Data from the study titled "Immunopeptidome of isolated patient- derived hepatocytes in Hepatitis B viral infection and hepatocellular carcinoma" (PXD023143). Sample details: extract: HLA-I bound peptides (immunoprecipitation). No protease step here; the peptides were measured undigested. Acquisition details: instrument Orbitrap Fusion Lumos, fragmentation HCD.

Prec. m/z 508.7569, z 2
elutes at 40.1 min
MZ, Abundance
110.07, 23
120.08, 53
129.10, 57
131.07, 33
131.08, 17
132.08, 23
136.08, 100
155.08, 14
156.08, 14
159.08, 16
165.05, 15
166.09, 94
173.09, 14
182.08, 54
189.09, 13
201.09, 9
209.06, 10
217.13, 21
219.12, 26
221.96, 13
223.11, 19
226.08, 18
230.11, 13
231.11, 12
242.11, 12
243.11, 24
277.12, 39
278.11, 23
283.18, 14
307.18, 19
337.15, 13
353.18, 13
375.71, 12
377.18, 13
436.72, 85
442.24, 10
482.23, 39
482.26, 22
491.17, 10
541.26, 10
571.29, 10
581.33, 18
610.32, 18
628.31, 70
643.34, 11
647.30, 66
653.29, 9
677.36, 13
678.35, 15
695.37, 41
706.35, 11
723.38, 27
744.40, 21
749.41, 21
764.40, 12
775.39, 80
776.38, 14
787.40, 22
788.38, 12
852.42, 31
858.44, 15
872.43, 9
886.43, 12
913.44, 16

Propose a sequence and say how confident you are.
ASYNVKTAY
Assignment confidence: 99%

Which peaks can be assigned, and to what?
131.08 (a2), 136.08 (Y immonium), 159.08 (b2), 182.08 (y1), 377.18 (int. YNV), 482.26 (y4), 581.33 (y5), 677.36 (y6-H2O), 678.35 (y6-NH3), 695.37 (y6), 764.40 (b7), 858.44 (y7)

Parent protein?
AT-rich interactive domain-containing protein 4A (ARID4A, P29374), residues 381 to 389.

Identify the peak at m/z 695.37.
The ion y6 gives the peak at m/z 695.37; it corresponds to the last 6 residues (NVKTAY), charge 1+.